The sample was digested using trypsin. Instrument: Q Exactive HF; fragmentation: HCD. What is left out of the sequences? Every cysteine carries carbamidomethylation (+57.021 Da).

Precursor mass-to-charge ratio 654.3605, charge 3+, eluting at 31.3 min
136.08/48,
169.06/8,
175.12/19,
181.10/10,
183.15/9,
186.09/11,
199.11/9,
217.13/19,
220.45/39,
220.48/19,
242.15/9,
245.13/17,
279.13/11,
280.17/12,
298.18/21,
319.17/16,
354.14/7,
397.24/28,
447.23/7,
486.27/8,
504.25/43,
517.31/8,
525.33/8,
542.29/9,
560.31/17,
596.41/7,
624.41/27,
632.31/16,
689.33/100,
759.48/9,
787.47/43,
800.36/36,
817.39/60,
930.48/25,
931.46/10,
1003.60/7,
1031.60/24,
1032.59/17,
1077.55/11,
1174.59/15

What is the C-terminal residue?
Arginine, i.e. R.

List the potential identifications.
- KVPTVVYPFLQGQGQGSR [very high, 99%]

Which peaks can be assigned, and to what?
y7	689.33
y8	817.39
imm(Y)	136.08
b7	787.47
y5	504.25
y8-NH3	800.36
int VPTV	397.24
b6	624.41
y9	930.48
b9	1031.60
int VPT	298.18
y1	175.12
int PTVVY	560.31
y2-NH3	245.13
y6	632.31
y3	319.17
y11	1174.59
int VPT-H2O	280.17
y10	1077.55
int QG	186.09
int PT-H2O	181.10
a7	759.48
int PT	199.11
int LQ	242.15
int PFLQ	486.27
b5	525.33
a6	596.41
y4	447.23
a9	1003.60